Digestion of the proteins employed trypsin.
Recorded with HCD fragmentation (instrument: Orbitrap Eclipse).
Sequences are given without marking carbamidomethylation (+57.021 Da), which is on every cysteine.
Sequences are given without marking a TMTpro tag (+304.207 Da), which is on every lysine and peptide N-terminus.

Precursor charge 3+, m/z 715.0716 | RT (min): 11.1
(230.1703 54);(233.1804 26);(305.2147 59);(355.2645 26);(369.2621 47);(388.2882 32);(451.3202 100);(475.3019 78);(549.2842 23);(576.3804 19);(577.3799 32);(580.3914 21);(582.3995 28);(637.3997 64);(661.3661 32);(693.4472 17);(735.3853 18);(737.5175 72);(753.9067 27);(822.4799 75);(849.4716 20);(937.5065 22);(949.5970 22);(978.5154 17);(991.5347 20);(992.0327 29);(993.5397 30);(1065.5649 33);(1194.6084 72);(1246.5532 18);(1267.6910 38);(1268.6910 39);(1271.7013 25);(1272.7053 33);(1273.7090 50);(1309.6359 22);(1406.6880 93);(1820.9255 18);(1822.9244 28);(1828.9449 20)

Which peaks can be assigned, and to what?
451.3202 [y1], 1406.6880 [y10], 475.3019 [b3^2], 822.4799 [y4], 1194.6084 [y8], 737.5175 [b1], 637.3997 [y2], 305.2147 [whole tag], 369.2621 [b1^2], 1065.5649 [y7], 661.3661 [b7^2], 753.9067 [b9^2], 1309.6359 [y9], 937.5065 [y5], 949.5970 [b3]

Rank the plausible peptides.
KPN[Deamidated]EGADGQWK
Conf.: secure, 99%